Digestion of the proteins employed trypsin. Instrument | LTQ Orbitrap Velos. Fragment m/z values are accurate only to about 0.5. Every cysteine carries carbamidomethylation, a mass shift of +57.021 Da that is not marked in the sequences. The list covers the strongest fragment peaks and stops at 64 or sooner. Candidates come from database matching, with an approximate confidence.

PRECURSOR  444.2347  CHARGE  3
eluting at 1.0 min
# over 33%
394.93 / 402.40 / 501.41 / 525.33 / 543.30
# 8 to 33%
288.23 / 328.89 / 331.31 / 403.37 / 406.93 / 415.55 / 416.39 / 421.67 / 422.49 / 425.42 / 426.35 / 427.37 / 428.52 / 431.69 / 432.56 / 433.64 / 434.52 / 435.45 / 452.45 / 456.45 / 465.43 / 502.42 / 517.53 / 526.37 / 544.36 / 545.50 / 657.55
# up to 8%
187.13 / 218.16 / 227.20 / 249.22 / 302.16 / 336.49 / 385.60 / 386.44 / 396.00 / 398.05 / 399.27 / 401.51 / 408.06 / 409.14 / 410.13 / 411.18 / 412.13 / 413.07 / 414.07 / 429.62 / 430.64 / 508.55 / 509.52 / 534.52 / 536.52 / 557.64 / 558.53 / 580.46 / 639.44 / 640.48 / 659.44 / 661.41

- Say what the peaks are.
  y2 = 218.16; y3 = 331.31; y7++ = 394.93; y4 = 402.40; y4 13C = 403.37; b7-H2O++ = 406.93; y8++ = 452.45; b8-H2O++ = 456.45; b8++ = 465.43; y5 = 501.41; y5 13C = 502.42; b5-H2O = 525.33; b5-H2O 13C = 526.37; b5 = 543.30; b5 13C = 544.36; y10++ = 545.50

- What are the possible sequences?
  1) QLGEDPW[Trp->Kynurenin]VAIAK: fairly confident, 90%